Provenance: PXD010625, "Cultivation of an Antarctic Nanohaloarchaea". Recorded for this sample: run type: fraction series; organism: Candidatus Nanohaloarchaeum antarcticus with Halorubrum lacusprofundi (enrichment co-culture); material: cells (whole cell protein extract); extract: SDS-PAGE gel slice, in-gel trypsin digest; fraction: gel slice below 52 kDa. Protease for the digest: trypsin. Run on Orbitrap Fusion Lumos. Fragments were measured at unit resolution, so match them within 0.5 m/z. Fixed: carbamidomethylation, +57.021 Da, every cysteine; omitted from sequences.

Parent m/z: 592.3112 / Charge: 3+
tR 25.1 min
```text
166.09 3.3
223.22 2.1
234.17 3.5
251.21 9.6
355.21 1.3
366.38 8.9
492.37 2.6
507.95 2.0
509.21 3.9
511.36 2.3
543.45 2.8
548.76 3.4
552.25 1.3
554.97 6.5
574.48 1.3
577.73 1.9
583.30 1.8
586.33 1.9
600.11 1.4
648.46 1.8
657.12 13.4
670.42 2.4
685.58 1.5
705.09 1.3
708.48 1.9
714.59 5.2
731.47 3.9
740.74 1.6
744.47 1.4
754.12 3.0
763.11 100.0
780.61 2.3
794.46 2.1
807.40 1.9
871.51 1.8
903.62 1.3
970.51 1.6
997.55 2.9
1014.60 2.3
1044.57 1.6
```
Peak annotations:
m/z 731.47: y6
m/z 366.38: y6^2
m/z 1014.60: y9
m/z 543.45: y10^2
m/z 657.12: y12^2
m/z 763.11: y14^2
m/z 509.21: y14^3
m/z 554.97: y15^3
m/z 251.21: b2
m/z 1044.57: b10
m/z 997.55: y9-NH3
m/z 754.12: y14-H2O^2
m/z 223.22: a2
Matches:
1. IHPDNLAPADVRETAR 90%
Modified residues: none; Formula: C75H123N25O25; Backbone bonds with an ion: 6 of 15; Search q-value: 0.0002; Precursor neutral mass: 1773.912 Da